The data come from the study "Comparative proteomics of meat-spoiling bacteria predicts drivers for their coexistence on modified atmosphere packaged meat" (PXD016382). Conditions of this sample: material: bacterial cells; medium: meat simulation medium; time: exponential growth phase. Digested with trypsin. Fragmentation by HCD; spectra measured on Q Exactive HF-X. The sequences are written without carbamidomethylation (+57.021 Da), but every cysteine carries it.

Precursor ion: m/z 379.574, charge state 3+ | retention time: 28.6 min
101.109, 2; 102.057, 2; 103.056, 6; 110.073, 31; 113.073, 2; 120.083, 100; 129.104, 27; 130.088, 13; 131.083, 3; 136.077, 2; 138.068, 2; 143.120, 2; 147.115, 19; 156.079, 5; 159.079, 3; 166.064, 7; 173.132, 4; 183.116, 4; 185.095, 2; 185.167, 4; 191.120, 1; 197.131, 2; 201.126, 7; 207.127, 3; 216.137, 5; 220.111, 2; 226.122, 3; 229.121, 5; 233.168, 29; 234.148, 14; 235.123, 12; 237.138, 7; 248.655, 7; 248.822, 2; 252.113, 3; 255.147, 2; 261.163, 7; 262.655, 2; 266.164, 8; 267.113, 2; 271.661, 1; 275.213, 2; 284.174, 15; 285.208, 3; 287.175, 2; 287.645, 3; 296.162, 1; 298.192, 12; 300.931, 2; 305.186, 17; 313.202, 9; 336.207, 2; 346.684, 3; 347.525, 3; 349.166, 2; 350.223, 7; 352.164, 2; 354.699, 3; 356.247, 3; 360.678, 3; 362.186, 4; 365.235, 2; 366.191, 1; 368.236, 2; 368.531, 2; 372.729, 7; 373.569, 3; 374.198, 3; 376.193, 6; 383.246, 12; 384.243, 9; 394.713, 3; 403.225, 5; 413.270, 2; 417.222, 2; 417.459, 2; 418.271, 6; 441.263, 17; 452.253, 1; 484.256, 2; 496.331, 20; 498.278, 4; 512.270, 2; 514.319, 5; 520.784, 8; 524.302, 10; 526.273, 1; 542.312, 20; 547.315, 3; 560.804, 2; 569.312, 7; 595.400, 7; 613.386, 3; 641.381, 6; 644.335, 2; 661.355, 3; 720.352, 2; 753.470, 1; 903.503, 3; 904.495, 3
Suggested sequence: RGVAGTVLVHK, 0.99
Molecular formula: C50H89N17O13
Theoretical neutral mass: 1135.6826 Da
Explained intensity: 40%
Cleavages seen: 8 of 10
Observed mass: 1135.700 Da
Residues the ladder does not order: R1-V3
Annotated peaks: 101.109 -> imm K; 110.073 -> imm H; 129.104 -> y1-H2O; 130.088 -> y1-NH3; 147.115 -> y1; 262.655 -> b6-H2O(2+); 266.164 -> y2-H2O; 271.661 -> b6(2+); 284.174 -> y2; 285.208 -> a3; 313.202 -> b3; 350.223 -> internal-LVH; 356.247 -> a4; 365.235 -> y3-H2O; 368.236 -> y7-H2O(2+); 373.569 -> precursor-H2O(3+); 383.246 -> y3; 384.243 -> b4; 413.270 -> a5; 418.271 -> b9-H2O(2+); 441.263 -> b5; 496.331 -> y4; 514.319 -> a6; 524.302 -> b6-H2O; 542.312 -> b6; 595.400 -> y5; 613.386 -> a7; 641.381 -> b7; 753.470 -> y7
Apparently also in the isolation window: FIDPHNKNEIASK (4+, m/z 378.96): 234.148 -> y2; 261.163 -> b2; 305.186 -> y3; 376.193 -> b3; 547.315 -> y5; 903.503 -> y8